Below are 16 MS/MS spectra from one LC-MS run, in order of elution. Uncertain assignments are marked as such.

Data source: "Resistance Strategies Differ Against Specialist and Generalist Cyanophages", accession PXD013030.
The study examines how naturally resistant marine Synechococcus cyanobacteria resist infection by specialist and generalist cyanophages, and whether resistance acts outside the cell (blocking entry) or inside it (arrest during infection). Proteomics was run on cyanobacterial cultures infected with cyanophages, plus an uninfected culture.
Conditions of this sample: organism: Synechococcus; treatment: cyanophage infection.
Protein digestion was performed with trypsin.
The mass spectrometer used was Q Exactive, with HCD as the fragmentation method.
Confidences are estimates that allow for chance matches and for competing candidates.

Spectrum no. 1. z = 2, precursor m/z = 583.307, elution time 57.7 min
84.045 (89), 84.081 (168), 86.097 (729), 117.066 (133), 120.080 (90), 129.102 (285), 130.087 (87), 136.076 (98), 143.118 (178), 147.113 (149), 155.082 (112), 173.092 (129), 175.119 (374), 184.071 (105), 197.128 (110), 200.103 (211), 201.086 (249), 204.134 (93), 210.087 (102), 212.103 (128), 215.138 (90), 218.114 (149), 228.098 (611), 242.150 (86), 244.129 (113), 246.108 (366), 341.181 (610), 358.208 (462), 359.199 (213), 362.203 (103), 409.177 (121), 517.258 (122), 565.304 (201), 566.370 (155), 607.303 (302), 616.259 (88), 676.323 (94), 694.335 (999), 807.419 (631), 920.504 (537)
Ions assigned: [(147.113, "y1 +K"), (204.134, "y2 +G"), (362.203, "y4 +GT"), (607.303, "y7 +GTS"), (694.335, "y8 +S"), (807.419, "y9 +I"), (920.504, "y10 +L"), (246.108, "b2 +[Carbamidomethyl]-ST"), (129.102, "y1-H2O"), (130.087, "y1-NH3"), (676.323, "y8-H2O"), (228.098, "b2-H2O"), (341.181, "b3-H2O"), (117.066, "a1"), (218.114, "a2"), (197.128, "int(TL-H2O)"), (215.138, "int(TL)"), (84.081, "imm K-NH3"), (86.097, "imm L/I")]
Sequences that fit: {"[Carbamidomethyl]-STLISGTSGTGK": "70%"}

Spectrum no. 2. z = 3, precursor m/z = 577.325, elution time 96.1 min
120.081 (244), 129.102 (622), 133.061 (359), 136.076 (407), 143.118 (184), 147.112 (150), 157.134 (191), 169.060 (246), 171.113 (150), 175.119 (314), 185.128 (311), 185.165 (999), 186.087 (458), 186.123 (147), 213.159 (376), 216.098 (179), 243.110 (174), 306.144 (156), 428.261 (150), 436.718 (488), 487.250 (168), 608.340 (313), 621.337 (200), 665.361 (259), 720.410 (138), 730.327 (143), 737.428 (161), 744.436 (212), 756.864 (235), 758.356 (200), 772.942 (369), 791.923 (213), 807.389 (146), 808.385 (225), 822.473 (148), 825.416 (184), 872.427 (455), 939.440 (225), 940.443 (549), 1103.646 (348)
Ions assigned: [(147.112, "y1 +K"), (608.340, "y5"), (822.473, "y7 +TI"), (1103.646, "y10 +PAL"), (737.428, "y13++ +GQK[Carbamidomethyl]"), (772.942, "y14++ +A"), (186.087, "b2 +GQ"), (129.102, "y1-H2O"), (169.060, "b2-NH3"), (120.081, "imm F")]
Sequences that fit: {"GQAGQK[Carbamidomethyl]PALTIGEFKK": "40%"}

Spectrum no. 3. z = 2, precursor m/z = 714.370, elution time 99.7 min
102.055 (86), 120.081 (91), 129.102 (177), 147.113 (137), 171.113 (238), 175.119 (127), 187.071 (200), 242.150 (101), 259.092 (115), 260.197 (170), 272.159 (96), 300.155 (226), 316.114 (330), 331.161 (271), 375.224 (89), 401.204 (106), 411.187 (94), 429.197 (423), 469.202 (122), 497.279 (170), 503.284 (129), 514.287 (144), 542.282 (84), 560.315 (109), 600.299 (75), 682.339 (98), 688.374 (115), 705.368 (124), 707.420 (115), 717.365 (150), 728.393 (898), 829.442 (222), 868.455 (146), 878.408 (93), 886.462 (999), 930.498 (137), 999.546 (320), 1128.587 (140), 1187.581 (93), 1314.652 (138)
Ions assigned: [(175.119, "y1 +R"), (497.279, "y4 +PPQ"), (707.420, "y6 +PI"), (705.368, "p-NH3++"), (120.081, "imm F")]
Sequences that fit: {"DFVKDDPIPPQR as its M+1 isotope": "55%"}

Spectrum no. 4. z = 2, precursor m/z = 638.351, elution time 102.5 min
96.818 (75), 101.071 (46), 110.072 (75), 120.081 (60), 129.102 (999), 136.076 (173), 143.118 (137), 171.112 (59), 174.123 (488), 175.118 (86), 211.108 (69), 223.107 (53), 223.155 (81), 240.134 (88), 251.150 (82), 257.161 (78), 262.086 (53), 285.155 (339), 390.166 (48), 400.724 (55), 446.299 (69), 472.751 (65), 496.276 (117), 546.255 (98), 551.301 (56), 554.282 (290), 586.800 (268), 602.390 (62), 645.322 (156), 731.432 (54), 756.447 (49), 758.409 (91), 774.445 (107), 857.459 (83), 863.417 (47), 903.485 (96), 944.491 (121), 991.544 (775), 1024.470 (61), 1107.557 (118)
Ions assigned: [(446.299, "y4"), (602.390, "y6 +GV"), (731.432, "y7 +E"), (991.544, "y9 +PY"), (496.276, "y9++"), (285.155, "b2 +[Carbamidomethyl]-VQ"), (551.301, "y10-H2O++"), (129.102, "a1"), (257.161, "a2"), (390.166, "int(PYE)"), (546.255, "int(PYEGV)"), (645.322, "int(PYEGVV)"), (101.071, "imm Q"), (136.076, "imm Y")]
Sequences that fit: {"[Carbamidomethyl]-VQPYEGVVISK": "40%"}

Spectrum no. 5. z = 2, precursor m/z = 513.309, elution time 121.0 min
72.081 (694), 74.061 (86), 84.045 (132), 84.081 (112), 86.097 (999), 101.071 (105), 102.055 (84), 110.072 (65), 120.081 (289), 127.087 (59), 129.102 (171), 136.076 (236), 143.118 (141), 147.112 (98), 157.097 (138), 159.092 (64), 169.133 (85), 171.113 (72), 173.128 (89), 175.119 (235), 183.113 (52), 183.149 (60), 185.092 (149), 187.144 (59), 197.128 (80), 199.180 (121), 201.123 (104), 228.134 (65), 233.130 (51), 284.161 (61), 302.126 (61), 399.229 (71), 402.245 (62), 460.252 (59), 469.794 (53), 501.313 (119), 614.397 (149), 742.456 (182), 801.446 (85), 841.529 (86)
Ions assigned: [(175.119, "y1 +R"), (402.245, "y3 +LN"), (501.313, "y4 +V"), (614.397, "y5 +L"), (742.456, "y6 +Q"), (841.529, "y7 +V"), (469.794, "y8++ +P"), (185.092, "b2 +SP"), (284.161, "b3 +V"), (157.097, "a2"), (169.133, "int(PV-CO)"), (197.128, "int(PV)"), (228.134, "int(VQ)"), (72.081, "imm V"), (84.045, "imm Q-NH3"), (86.097, "imm L/I"), (101.071, "imm Q")]
Sequences that fit: {"SPVQLVLNR": "99%"}
Modifications: none | Peptide ends: one end was not made by the enzyme | Residues the ladder does not order: L7-N8

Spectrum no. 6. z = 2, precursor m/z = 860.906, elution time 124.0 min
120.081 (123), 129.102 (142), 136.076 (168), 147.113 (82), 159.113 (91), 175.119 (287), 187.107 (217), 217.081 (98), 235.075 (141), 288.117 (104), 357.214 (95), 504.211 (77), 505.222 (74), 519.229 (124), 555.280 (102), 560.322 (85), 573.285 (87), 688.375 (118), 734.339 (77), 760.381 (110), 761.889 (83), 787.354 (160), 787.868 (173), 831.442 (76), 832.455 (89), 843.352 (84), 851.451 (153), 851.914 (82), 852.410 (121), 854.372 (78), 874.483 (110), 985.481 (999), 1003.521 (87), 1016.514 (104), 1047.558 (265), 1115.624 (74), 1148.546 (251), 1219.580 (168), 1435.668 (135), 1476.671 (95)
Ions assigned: [(147.113, "y1 +K"), (760.381, "y8"), (1016.514, "y11 +NAA"), (235.075, "b2 +M[Dioxidation]A"), (129.102, "y1-H2O"), (187.107, "y2-NH3"), (851.914, "p-H2O++"), (852.410, "p-NH3++")]
Sequences that fit: {"M[Dioxidation]AIDEINAAGGVEVDGK": "40%"}

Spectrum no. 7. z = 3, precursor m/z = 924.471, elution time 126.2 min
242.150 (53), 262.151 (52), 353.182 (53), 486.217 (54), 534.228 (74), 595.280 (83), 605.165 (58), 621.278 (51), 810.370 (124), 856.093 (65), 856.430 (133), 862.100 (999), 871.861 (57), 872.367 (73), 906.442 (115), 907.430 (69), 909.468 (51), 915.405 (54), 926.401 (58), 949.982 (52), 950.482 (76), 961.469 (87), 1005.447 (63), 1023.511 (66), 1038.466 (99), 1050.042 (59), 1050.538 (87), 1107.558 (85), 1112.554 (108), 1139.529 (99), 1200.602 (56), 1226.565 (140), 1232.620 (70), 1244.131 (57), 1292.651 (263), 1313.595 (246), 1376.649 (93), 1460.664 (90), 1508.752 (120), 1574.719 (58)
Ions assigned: [(949.982, "y16++"), (1050.042, "y18++ +SI"), (1107.558, "y19++ +D"), (1200.602, "y21++ +SV"), (1244.131, "y22++ +S"), (1292.651, "y23++ +P"), (862.100, "y23+++"), (353.182, "b4-H2O"), (1232.620, "b12-H2O"), (950.482, "y16++ M+1"), (1050.538, "y18++ M+1")]
Sequences that fit: {"SVPSSVDSISYKEHESHVEIVNLSK as its M+1 isotope": "90%"}
Modifications: none | Residues the ladder does not order: S1-V2, S5-V6, S8-I9, S10-K25

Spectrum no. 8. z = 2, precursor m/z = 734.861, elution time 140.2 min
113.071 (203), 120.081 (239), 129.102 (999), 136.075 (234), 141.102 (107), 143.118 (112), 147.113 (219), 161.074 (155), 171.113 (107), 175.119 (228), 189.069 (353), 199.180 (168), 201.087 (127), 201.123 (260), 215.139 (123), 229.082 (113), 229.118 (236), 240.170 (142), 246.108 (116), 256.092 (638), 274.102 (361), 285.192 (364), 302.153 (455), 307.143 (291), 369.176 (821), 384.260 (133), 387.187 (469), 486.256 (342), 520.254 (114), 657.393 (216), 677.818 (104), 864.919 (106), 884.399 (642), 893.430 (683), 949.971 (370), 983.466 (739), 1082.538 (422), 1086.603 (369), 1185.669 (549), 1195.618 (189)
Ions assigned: [(147.113, "y1 +K"), (884.399, "y8"), (983.466, "y9 +V"), (1082.538, "y10 +V"), (1195.618, "y11 +L"), (274.102, "b2 +[Carbamidomethyl]-DT"), (387.187, "b3 +L"), (486.256, "b4 +V"), (129.102, "y1-H2O"), (256.092, "b2-H2O"), (369.176, "b3-H2O"), (246.108, "a2"), (215.139, "int(TL)"), (120.081, "imm F")]
Sequences that fit: {"[Carbamidomethyl]-DTLVVGDDTFTTK": "30%", "D[Carbamidomethyl]TLVVGDDTFTTK": "10%"}

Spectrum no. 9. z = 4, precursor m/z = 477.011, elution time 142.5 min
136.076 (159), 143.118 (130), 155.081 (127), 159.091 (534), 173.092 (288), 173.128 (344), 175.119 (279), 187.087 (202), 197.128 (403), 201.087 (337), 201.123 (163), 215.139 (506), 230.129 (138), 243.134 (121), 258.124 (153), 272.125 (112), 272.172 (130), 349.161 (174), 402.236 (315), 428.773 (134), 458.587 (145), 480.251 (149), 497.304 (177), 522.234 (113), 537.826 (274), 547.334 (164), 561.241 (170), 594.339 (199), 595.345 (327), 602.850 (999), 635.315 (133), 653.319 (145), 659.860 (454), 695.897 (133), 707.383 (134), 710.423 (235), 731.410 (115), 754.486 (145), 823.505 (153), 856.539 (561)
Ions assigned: [(175.119, "y1 +R"), (272.172, "y2 +P"), (547.334, "y4 +FK"), (856.539, "y7 +PVI"), (428.773, "y7++"), (497.304, "y8++ +H"), (602.850, "y10++ +PN"), (402.236, "y10+++"), (731.410, "y12++ +AW"), (243.134, "b2 +EL"), (594.339, "y10-NH3++"), (215.139, "a2"), (173.092, "int(AE-CO)"), (197.128, "int(PV)"), (201.087, "int(AE)"), (230.129, "int(AW-CO)"), (258.124, "int(AW)"), (272.125, "int(AEA)"), (349.161, "int(PNH)"), (159.091, "imm W")]
Sequences that fit: {"ELAEAWPNHPVIFKPR as its M+1 isotope": "99%"}
Modifications: none | Residues the ladder does not order: E1-L2, A3-E4, A5-W6, P7-N8, P10-I12, F13-K14

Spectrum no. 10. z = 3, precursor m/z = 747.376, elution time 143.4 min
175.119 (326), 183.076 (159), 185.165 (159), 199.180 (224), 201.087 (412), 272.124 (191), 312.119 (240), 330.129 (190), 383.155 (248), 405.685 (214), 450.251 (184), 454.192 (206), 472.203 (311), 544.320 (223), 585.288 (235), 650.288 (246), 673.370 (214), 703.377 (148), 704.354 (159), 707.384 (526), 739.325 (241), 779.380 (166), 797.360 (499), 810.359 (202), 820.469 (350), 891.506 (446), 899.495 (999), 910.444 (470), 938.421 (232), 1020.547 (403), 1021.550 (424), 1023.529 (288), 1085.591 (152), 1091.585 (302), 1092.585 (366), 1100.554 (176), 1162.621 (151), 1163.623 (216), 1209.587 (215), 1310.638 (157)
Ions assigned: [(175.119, "y1 +R"), (1100.554, "y10"), (779.380, "y14++"), (199.180, "a2")]
Sequences that fit: {"LIGGNDLPC[Carbamidomethyl]TVPN[Deamidated]HASALYAR": "35%"}

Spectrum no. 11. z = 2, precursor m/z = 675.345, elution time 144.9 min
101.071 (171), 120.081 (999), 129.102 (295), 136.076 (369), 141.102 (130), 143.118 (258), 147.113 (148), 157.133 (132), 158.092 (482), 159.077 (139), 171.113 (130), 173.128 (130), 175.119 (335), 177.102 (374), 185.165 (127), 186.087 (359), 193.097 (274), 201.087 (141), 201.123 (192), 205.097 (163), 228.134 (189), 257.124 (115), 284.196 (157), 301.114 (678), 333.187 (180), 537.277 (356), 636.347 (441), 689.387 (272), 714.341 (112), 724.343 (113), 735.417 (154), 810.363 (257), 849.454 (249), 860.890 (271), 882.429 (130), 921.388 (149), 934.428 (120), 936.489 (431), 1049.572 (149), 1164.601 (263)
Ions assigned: [(175.119, "y1 +R"), (333.187, "y3 +AS"), (537.277, "y5 +GF"), (636.347, "y6 +V"), (735.417, "y7 +V"), (849.454, "y8 +N"), (936.489, "y9 +S"), (1049.572, "y10 +L"), (1164.601, "y11 +D"), (186.087, "b2 +[Carbamidomethyl]-GA"), (301.114, "b3 +D"), (714.341, "b7"), (158.092, "a2"), (159.077, "int(AS)"), (173.128, "int(LS-CO)"), (177.102, "int(GF-CO)"), (201.123, "int(LS)"), (205.097, "int(GF)"), (120.081, "imm F")]
Sequences that fit: {"[Carbamidomethyl]-GADLSNVVGFASR": "70%"}

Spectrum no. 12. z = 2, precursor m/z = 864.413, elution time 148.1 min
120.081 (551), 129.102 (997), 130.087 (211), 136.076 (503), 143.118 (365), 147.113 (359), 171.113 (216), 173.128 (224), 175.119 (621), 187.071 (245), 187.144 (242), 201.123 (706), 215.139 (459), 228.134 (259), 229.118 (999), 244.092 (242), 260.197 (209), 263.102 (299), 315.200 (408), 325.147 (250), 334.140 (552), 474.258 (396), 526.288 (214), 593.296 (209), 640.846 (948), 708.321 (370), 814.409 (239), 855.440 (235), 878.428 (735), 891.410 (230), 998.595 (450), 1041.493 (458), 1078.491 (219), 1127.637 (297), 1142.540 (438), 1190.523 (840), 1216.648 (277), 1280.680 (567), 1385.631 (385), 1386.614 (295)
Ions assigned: [(147.113, "y1 +K"), (260.197, "y2 +L"), (593.296, "y5 +AM[Oxidation]D"), (708.321, "y6 +D"), (878.428, "y8 +GI"), (1041.493, "y9 +Y"), (1142.540, "y10 +T"), (1385.631, "y13 +GGE"), (229.118, "b2 +VE"), (129.102, "y1-H2O"), (130.087, "y1-NH3"), (201.123, "a2"), (228.134, "int(LGG)"), (244.092, "int(GGE)"), (136.076, "imm Y")]
Sequences that fit: {"VELGGETYGIDAM[Oxidation]DLK as its M+1 isotope": "99%"}
Modifications: oxidation on M13 | Residues the ladder does not order: V1-E2, G4-E6, G9-I10, A12-D14

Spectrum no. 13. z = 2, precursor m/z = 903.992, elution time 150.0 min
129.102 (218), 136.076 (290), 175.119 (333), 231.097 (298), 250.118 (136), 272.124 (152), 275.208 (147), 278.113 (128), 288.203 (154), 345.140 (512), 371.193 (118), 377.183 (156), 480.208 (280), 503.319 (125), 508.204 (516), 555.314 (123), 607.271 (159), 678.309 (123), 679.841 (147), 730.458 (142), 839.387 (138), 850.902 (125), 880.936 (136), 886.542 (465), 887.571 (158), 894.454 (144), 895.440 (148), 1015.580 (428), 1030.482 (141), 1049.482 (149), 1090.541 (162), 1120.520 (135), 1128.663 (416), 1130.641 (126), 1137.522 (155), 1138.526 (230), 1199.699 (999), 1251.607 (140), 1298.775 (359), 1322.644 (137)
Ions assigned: [(275.208, "y2 +KK"), (503.319, "y4 +DI"), (886.542, "y8"), (1015.580, "y9 +E"), (1128.663, "y10 +L"), (1199.699, "y11 +A"), (1298.775, "y12 +V"), (231.097, "b2 +TE"), (345.140, "b3 +N"), (508.204, "b4 +Y"), (607.271, "b5 +V"), (678.309, "b6 +A"), (129.102, "y1-H2O"), (480.208, "a4"), (250.118, "int(NY-CO)"), (278.113, "int(NY)"), (371.193, "int(ALEG)"), (377.183, "int(NYV)"), (136.076, "imm Y")]
Sequences that fit: {"TENYVALEGVNLDIKK as its M+1 isotope": "99%"}
Modifications: none | Residues the ladder does not order: T1-E2, G9-L12, D13-I14

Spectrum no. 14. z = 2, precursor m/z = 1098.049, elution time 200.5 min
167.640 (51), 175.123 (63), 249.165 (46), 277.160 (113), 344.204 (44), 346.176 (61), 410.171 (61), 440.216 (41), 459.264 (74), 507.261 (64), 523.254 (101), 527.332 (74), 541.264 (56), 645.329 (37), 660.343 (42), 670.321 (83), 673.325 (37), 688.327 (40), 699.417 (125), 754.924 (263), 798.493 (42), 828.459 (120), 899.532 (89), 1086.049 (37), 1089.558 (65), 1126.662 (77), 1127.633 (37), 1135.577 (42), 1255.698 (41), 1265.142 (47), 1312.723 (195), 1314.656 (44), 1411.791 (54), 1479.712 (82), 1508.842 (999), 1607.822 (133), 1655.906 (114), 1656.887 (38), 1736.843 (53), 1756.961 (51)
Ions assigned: [(645.329, "y7"), (1135.577, "y11"), (1479.712, "y14 +TEN"), (346.176, "b3 +TPF"), (459.264, "b4 +L"), (1736.843, "b16"), (1089.558, "p-NH3++")]
Sequences that fit: {"TPFLGTVTENYS[Formyl]LVADGGIGR": "35%"}

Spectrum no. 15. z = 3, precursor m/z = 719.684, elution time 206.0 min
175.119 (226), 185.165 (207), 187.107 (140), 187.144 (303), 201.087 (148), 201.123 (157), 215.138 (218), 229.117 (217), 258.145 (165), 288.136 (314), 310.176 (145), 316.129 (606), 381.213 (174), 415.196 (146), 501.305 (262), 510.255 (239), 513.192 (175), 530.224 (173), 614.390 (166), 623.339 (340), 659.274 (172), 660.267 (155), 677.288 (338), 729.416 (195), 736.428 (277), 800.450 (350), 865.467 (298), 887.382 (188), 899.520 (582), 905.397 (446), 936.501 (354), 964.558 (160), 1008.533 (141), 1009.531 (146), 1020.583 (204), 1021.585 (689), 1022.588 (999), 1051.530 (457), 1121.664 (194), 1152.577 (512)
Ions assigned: [(310.176, "y2 +YK"), (381.213, "y3 +A"), (510.255, "y4 +E"), (623.339, "y5 +I"), (736.428, "y6 +I"), (865.467, "y7 +E"), (936.501, "y8 +A"), (1051.530, "y9 +D"), (1152.577, "y10 +T"), (530.224, "b6"), (677.288, "b7 +F"), (905.397, "b9 +LD"), (513.192, "b6-NH3"), (659.274, "b7-H2O"), (660.267, "b7-NH3"), (887.382, "b9-H2O")]
Sequences that fit: {"QASN[Deamidated]GAFLDVTDAEIIEAYK as its M+1 isotope": "90%"}
Modifications: deamidation on N4 | Residues the ladder does not order: Q1-A6, L8-D9, Y19-K20

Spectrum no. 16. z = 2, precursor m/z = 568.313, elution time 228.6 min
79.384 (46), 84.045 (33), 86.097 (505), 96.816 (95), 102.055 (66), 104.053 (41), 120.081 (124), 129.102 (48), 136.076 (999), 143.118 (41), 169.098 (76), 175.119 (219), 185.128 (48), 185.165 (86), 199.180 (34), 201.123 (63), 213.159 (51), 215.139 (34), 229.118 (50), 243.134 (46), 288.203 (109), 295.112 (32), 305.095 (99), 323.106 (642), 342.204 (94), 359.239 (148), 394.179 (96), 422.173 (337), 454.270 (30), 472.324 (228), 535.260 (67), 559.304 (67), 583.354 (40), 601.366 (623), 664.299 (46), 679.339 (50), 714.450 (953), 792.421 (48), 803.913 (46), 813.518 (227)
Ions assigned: [(175.119, "y1 +R"), (288.203, "y2 +L"), (359.239, "y3 +A"), (472.324, "y4 +L"), (601.366, "y5 +E"), (714.450, "y6 +I"), (813.518, "y7 +V"), (323.106, "b2 +[Formyl]-MY"), (422.173, "b3 +V"), (535.260, "b4 +I"), (664.299, "b5 +E"), (583.354, "y5-H2O"), (305.095, "b2-H2O"), (295.112, "a2"), (394.179, "a3"), (559.304, "p-H2O++"), (185.128, "int(LA)"), (185.165, "int(VI-CO)"), (213.159, "int(VI)"), (215.139, "int(IE-CO)"), (243.134, "int(IE)"), (342.204, "int(VIE)"), (84.045, "imm E-H2O"), (86.097, "imm L/I"), (102.055, "imm E"), (104.053, "imm M"), (136.076, "imm Y")]
Sequences that fit: {"[Formyl]-MYVIELALR": "85%"}
Modifications: formylation on the N-terminus | Residues the ladder does not order: M1-Y2